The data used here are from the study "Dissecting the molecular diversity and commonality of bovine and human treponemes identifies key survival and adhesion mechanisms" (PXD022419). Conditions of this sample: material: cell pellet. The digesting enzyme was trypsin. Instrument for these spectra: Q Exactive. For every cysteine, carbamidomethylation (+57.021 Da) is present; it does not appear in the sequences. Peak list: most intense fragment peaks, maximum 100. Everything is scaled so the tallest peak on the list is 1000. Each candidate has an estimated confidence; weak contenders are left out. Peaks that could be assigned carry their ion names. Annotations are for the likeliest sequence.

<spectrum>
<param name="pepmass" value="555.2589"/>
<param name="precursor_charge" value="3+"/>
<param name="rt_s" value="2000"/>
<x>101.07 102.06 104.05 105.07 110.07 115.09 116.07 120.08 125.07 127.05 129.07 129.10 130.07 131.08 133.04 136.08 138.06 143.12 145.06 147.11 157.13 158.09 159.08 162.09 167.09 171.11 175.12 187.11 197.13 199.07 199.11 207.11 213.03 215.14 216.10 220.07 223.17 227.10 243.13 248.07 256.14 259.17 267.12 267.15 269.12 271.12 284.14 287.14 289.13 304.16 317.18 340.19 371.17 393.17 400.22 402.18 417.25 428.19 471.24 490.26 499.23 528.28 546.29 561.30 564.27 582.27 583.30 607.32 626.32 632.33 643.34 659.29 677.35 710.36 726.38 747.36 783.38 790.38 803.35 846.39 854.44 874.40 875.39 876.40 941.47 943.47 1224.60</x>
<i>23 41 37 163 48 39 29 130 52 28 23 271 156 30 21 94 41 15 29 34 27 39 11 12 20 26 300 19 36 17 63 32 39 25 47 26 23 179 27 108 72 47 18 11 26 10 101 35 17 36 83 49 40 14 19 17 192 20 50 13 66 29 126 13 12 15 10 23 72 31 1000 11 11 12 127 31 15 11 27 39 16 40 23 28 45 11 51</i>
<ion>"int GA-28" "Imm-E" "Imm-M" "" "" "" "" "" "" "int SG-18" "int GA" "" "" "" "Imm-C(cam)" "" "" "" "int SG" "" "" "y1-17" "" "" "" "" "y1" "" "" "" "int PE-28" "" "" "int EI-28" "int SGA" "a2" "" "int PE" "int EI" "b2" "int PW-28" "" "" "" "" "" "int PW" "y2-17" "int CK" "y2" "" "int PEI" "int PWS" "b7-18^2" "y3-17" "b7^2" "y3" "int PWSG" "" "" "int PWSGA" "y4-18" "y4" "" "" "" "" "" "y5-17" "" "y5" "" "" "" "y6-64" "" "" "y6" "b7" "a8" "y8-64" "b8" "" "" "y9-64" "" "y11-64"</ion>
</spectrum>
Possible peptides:
1. SCKPWSGAM(ox)PEIER (high)
Modifications: oxidation on M9; Backbone bonds with an ion: 8 of 13; Protein: (R)-2-hydroxyglutaryl-CoA dehydratase subunit alpha (HMPREF9195_01436, A0AA87TGD5); Position in protein: 357-370; Residues whose order the peaks leave open: S1-C2, K3-G7